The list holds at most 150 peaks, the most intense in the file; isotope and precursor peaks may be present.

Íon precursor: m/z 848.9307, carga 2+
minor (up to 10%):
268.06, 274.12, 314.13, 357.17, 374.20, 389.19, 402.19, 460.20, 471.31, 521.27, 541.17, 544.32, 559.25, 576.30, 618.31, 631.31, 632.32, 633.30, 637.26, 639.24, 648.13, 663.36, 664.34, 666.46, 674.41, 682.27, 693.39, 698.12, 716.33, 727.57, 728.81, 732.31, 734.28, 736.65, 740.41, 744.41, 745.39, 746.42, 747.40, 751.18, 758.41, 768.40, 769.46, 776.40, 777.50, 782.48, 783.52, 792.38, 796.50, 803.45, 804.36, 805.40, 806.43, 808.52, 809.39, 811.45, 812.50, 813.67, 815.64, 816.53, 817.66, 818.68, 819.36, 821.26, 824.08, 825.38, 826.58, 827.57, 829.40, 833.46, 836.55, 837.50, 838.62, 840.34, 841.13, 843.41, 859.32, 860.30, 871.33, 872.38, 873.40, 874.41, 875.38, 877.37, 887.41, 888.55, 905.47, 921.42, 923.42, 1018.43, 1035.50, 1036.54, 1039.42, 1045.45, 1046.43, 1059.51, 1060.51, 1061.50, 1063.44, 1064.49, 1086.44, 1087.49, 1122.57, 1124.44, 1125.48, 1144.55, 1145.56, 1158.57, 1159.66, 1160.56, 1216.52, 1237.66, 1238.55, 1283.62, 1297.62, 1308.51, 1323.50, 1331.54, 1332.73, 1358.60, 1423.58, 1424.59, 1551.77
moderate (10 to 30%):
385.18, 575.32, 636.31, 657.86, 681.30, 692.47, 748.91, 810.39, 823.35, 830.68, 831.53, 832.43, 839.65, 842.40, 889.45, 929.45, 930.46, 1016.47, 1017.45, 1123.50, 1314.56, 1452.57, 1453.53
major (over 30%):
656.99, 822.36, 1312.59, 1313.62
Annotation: 274.12 y2 +VR | 389.19 y3 +D | 460.20 y4 +A | 559.25 y5 +V | 745.39 y6 +W | 842.40 y7 +P | 929.45 y8 +S | 1016.47 y9 +S | 1144.55 y10 +Q | 1312.59 y12 +PA | 656.99 y12^2+ | 692.47 y13^2+ +A | 748.91 y14^2+ +L | 314.13 b3 +AEL | 385.18 b4 +A | 681.30 b7 +PAQ | 768.40 b8 +S | 1237.66 b12 | 1423.58 b14 +AD | 825.38 y7-NH3 | 663.36 b7-H2O | 357.17 a4 | 839.65 prec-H2O^2+ | 682.27 b7 M+1 | 769.46 b8 M+1 | 843.41 y7 M+1 | 930.46 y8 M+1 | 1017.45 y9 M+1 | 1145.56 y10 M+1 | 1238.55 b12 M+1 | 1313.62 y12 M+1 | 1424.59 b14 M+1
Ranked matches:
- AELAPAQSSPWVADVR, probability 99%
PTMs: none
Elemental formula: C75H117N21O24
Intensity explained: 38%
Cleavages seen: 12 of 15
Residues whose order the peaks leave open: A1-E2, P5-A6, V15-R16

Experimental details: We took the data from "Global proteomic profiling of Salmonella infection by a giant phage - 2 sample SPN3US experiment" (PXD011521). Protease used: trypsin. Instrument | LTQ Orbitrap Velos. Fragment m/z values are accurate only to about 0.5.